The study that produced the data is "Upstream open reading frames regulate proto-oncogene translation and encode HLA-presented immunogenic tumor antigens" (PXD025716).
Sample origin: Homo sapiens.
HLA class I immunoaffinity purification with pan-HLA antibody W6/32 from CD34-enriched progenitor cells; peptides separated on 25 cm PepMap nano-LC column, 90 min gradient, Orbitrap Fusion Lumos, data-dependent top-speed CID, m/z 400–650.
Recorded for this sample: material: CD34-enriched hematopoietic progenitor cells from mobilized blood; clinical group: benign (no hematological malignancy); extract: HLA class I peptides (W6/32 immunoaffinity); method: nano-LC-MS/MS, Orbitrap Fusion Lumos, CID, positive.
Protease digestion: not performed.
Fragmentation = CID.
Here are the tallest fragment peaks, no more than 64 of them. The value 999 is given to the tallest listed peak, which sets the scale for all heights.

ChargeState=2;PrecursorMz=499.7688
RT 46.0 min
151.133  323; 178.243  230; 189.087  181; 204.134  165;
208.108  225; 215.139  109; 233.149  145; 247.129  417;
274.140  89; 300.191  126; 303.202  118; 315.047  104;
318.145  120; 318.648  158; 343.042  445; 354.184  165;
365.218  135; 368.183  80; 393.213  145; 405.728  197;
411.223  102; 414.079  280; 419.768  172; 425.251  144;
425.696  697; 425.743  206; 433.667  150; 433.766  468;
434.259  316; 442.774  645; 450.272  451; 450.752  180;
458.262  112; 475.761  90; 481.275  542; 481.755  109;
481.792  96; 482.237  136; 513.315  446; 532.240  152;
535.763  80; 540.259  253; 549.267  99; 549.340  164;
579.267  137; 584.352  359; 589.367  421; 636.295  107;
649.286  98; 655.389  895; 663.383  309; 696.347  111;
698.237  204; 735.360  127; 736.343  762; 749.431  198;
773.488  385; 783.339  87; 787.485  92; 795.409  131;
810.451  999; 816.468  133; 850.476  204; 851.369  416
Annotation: [(204.134, "y2 +GK"), (303.202, "y3 +V"), (450.272, "y4 +F"), (549.340, "y5 +V"), (663.383, "y6 +N"), (810.451, "y7 +F"), (405.728, "y7²⁺"), (189.087, "b2 +ST"), (549.267, "b5 +FNV"), (795.409, "b7 +FV"), (318.145, "b3-H2O"), (532.240, "b5-NH3")]
Peptide candidates:
1. STFNVFVGK | 99%
Theoretical neutral mass: 997.5233 Da
Mass error: -0.2 ppm
Matched intensity: 19%
Cleavages seen: 6 of 8
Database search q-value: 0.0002
Protein match: Peptidyl-prolyl cis-trans isomerase FKBP9 (FKBP9, O95302)
Taxon: Homo sapiens
Measured neutral mass: 997.523 Da